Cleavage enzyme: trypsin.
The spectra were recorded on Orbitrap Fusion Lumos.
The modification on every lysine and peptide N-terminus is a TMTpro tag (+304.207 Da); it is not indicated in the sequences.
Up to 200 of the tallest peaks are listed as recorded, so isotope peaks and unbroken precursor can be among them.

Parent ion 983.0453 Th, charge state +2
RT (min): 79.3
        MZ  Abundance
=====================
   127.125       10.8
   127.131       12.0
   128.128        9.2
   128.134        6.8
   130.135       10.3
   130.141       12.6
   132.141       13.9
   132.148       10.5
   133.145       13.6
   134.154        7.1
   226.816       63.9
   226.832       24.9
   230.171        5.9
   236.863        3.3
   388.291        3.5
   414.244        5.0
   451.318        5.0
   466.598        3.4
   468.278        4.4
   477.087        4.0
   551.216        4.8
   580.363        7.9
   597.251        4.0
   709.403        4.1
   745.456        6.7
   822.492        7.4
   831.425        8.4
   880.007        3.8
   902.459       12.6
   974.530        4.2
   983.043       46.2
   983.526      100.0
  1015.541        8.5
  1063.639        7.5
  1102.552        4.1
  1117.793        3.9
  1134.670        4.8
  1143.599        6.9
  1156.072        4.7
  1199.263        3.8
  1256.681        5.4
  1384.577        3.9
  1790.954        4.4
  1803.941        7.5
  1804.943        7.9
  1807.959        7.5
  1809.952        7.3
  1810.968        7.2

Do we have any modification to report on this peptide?
No modifications to list.

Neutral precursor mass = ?
Take the m/z, subtract 1.00728, multiply what remains by 2, and you get 1964.076 Da.

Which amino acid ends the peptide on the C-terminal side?
Residue: lysine (K).

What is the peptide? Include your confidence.
YSEFALQLEEK
Match confidence: 0.99
Next best: none found

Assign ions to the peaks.
983.043: parent++, 132.141: reporter ion, 133.145: reporter ion, 130.141: reporter ion, 902.459: b5, 127.131: reporter ion, 127.125: reporter ion, 132.148: reporter ion, 130.135: reporter ion, 128.128: reporter ion, 1015.541: b6, 831.425: b4, 580.363: y2, 1063.639: y6, 822.492: y4, 134.154: reporter ion, 1143.599: b7, 128.134: reporter ion, 1256.681: b8, 451.318: y1, 1134.670: y7, 468.278: b1, 974.530: parent-NH3++, 709.403: y3

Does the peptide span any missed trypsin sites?
Missed cleavages: none.

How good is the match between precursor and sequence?
The theoretical m/z is 983.0449, which gives an error of +0.4 ppm.

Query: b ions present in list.
b1, b4, b5, b6, b7 and b8.

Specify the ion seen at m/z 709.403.
The ion y3 gives the peak at m/z 709.403; it corresponds to the last 3 residues (EEK), charge 1+.